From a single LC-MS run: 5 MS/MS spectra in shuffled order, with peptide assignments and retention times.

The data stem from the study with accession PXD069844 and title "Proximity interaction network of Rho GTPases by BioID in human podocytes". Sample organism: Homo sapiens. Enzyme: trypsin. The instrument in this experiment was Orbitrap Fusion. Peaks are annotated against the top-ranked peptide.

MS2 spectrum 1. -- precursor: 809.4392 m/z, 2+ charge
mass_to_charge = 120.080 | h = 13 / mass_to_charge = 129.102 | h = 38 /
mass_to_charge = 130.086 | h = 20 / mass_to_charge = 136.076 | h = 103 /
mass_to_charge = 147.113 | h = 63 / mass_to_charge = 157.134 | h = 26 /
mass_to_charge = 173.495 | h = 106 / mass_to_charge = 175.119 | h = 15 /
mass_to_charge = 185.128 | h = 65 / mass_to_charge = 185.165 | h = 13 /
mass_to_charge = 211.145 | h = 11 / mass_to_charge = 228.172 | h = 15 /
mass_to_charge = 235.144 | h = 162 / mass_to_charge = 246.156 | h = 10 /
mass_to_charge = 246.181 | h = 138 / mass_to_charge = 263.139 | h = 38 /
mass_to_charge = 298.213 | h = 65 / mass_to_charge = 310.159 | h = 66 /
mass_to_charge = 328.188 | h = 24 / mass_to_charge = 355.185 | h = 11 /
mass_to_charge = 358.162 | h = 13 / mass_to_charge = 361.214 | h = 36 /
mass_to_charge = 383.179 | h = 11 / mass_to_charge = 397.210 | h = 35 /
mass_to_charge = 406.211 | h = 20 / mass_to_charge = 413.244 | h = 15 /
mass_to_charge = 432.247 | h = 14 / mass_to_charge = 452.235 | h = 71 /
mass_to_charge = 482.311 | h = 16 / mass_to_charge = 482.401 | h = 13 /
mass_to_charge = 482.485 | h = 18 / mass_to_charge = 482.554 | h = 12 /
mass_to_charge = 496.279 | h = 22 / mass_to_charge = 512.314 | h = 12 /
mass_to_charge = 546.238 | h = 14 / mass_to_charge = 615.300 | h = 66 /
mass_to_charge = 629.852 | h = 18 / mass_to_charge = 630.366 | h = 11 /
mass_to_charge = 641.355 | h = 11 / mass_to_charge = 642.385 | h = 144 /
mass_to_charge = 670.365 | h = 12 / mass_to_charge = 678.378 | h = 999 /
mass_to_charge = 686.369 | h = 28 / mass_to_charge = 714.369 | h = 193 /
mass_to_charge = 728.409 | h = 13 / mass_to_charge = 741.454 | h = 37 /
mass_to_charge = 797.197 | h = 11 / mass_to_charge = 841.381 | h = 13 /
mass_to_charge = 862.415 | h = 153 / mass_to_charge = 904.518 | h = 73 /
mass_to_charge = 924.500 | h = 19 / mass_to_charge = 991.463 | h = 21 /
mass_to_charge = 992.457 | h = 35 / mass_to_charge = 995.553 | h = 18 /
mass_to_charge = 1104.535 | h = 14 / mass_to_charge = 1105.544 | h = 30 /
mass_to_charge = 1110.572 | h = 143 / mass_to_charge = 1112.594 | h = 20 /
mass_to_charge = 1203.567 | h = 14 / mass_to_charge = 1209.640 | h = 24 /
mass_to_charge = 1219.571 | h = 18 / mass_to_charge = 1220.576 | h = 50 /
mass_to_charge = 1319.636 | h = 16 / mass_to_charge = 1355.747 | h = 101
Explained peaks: 147.113 y(1) +K | 246.181 y(2) +V | 361.214 y(3) +D | 432.247 y(4) +A | 642.385 y(6) +PL | 741.454 y(7) +V | 904.518 y(8) +Y | 629.852 y(9)++ +K(bio) | 1355.747 y(10) +P | 678.378 y(10)++ | 263.139 b(2) +YV | 714.369 b(4) +PK(bio) | 129.102 y(1)-H2O | 130.086 y(1)-NH3 | 228.172 y(2)-H2O | 235.144 a(2) | 686.369 a(4) | 157.134 int. LA-CO | 185.128 int. LA | 211.145 int. PL | 397.210 int. PLAD | 452.235 int. PK(bio) | 496.279 int. PLADV | 615.300 int. PK(bio)Y | 924.500 int. PK(bio)YVPL | 136.076 imm(Y)
Candidates, best first:
* YVPK(bio)YVPLADVK (confidence 90%)
Elution time: 112.3 minutes

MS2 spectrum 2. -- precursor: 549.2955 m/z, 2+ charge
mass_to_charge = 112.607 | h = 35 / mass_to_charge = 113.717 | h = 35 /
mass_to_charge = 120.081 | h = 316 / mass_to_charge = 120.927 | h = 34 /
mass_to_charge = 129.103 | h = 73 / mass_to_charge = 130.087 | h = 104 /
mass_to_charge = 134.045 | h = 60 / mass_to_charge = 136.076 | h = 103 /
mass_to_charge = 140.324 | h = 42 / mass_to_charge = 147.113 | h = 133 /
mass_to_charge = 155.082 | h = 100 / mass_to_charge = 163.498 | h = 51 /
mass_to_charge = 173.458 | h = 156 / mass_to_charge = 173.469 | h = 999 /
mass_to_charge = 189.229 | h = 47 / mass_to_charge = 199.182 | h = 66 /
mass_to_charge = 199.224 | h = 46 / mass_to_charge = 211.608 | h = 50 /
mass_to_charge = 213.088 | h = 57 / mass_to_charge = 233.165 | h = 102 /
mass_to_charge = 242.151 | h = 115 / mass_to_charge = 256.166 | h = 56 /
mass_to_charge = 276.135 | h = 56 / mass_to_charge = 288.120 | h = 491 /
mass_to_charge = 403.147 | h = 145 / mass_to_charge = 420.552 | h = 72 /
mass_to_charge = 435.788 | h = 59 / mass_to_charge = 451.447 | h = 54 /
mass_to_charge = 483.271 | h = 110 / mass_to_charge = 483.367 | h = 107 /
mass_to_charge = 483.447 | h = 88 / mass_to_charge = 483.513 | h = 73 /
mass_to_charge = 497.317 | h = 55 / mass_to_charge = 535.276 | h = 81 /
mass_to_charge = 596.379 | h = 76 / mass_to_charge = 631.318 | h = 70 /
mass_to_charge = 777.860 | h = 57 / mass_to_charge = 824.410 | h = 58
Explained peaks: 134.045 y(1) +D | 288.120 y(3) +PG | 403.147 y(4) +D | 256.166 b(3) +AAL | 596.379 b(6) +QLV | 824.410 y(8)-H2O
Candidates, best first:
* AALQLVVDPGD (confidence 99%)
Elution time: 115.0 minutes

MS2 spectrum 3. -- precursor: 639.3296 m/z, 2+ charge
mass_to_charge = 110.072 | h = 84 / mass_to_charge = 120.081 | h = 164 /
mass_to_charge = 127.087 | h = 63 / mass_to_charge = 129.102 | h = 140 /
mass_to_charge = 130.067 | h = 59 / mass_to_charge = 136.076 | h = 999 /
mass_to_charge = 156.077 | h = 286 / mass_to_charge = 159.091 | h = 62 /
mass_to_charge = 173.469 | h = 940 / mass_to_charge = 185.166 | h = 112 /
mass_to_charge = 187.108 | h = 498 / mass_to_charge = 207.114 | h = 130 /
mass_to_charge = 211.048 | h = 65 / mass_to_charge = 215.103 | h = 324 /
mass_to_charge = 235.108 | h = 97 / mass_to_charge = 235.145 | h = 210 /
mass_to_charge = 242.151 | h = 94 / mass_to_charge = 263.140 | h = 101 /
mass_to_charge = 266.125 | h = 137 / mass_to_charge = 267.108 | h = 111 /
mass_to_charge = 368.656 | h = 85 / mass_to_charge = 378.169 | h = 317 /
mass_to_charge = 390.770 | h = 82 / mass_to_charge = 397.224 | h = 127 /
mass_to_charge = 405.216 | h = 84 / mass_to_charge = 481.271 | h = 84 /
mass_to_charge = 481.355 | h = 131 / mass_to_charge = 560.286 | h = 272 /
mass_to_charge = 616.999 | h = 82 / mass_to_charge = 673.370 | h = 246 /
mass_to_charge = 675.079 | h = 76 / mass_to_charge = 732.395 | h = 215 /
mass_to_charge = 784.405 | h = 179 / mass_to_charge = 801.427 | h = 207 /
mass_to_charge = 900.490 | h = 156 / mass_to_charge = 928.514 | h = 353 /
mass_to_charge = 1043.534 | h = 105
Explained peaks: 156.077 y(1) +H | 397.224 y(3) +LQ | 560.286 y(4) +Y | 673.370 y(5) +L | 801.427 y(6) +Q | 900.490 y(7) +V | 215.103 b(2) +DV | 378.169 b(3) +Y | 266.125 y(2)-H2O | 267.108 y(2)-NH3 | 784.405 y(6)-NH3 | 187.108 a(2) | 235.145 int. VY-CO | 242.151 int. QL | 263.140 int. VY | 405.216 int. QLY | 110.072 imm(H) | 136.076 imm(Y)
Candidates, best first:
* DVYVQLYLQH (confidence 99%)
Elution time: 112.1 minutes

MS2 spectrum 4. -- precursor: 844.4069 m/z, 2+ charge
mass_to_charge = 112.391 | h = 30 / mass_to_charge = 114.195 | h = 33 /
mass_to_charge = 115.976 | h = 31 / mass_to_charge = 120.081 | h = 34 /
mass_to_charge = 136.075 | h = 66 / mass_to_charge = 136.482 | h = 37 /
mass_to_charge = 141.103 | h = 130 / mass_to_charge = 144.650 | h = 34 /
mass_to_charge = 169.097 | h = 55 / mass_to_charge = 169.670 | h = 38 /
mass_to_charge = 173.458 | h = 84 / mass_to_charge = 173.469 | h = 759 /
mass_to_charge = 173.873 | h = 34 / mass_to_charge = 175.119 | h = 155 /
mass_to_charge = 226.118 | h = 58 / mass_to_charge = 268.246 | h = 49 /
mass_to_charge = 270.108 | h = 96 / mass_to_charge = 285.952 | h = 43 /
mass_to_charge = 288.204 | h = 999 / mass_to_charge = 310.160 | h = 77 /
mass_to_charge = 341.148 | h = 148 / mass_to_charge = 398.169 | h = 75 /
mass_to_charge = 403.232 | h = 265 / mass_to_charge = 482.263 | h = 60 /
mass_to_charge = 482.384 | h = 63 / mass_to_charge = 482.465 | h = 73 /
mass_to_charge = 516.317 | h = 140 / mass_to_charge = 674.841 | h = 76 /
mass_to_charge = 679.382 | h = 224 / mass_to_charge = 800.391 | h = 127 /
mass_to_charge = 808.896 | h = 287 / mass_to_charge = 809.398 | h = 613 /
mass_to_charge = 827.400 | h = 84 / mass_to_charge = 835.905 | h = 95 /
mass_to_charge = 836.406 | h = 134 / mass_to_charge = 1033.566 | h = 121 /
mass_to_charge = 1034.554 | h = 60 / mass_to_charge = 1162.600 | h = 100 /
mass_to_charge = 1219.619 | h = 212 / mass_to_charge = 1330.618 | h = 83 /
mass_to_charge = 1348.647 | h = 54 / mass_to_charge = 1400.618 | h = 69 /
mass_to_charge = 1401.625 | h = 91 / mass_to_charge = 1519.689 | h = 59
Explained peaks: 175.119 y(1) +R | 288.204 y(2) +L | 403.232 y(3) +D | 516.317 y(4) +I | 679.382 y(5) +Y | 1033.566 y(6) +K(bio) | 1162.600 y(7) +E | 1219.619 y(8) +G | 808.896 y(12)++ | 169.097 b(2) +AP | 226.118 b(3) +G | 341.148 b(4) +D | 1400.618 b(11) | 800.391 y(12)-NH3++ | 141.103 a(2) | 835.905 p-NH3++ | 270.108 int. PGD | 398.169 int. PGDQ | 136.075 imm(Y) | 836.406 p-NH3++ isotope | 1401.625 b(11) isotope
Candidates, best first:
* APGDQGEK(bio)YIDLR (confidence 90%)
Elution time: 102.1 minutes

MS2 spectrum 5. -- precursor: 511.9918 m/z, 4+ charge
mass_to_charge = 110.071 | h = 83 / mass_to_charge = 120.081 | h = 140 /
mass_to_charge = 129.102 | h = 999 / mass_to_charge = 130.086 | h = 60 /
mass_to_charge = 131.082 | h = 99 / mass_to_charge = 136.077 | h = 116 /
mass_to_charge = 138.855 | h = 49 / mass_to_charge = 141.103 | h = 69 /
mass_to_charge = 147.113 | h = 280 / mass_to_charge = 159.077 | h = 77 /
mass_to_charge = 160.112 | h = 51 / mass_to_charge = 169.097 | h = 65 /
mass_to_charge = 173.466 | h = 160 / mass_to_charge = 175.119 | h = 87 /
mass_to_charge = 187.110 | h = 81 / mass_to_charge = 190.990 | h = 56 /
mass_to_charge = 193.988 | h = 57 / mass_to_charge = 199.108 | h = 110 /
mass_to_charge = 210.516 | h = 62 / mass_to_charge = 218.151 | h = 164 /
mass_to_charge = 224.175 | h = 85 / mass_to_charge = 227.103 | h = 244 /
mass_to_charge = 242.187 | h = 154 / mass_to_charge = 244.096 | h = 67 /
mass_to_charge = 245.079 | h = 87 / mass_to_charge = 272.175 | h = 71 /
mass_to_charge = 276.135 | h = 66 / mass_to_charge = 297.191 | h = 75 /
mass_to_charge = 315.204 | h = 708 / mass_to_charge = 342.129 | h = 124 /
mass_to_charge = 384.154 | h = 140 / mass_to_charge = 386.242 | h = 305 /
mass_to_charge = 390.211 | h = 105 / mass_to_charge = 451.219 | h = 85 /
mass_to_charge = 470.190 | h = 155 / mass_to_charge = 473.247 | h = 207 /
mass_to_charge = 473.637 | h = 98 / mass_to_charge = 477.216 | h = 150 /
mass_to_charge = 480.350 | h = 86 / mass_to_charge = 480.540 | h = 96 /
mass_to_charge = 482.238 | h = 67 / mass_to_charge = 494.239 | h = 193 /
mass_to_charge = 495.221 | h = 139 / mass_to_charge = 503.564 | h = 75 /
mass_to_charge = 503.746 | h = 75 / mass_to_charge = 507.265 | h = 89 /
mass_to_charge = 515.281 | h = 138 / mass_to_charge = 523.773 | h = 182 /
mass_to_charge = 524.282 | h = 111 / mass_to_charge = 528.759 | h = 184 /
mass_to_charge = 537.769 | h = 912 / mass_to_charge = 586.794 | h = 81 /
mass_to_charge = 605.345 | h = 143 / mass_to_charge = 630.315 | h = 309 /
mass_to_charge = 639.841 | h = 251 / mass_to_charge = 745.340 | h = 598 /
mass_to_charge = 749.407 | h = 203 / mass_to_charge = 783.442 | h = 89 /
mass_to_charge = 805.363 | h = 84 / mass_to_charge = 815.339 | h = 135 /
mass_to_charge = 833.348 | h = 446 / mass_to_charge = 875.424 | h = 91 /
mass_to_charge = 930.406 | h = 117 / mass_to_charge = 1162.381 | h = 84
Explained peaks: 147.113 y(1) +K | 218.151 y(2) +A | 315.204 y(3) +P | 386.242 y(4) +A | 515.281 y(5) +E | 630.315 y(6) +D | 745.340 y(7) +D | 242.187 b(2) +KL | 605.345 b(5) +PEH | 473.247 b(9)++ | 537.769 b(10)++ +E | 129.102 y(1)-H2O | 130.086 y(1)-NH3 | 297.191 y(3)-H2O | 477.216 y(9)-H2O++ | 224.175 b(2)-H2O | 528.759 b(10)-H2O++ | 141.103 int. AP-CO | 169.097 int. AP | 199.108 int. PE-CO | 227.103 int. PE | 244.096 int. EGG | 245.079 int. ED | 342.129 int. PED | 470.190 int. PEGGE | 110.071 imm(H)
Candidates, best first:
* KLPEHPEGGEPEDDEAPAK (confidence 99%)
Elution time: 44.1 minutes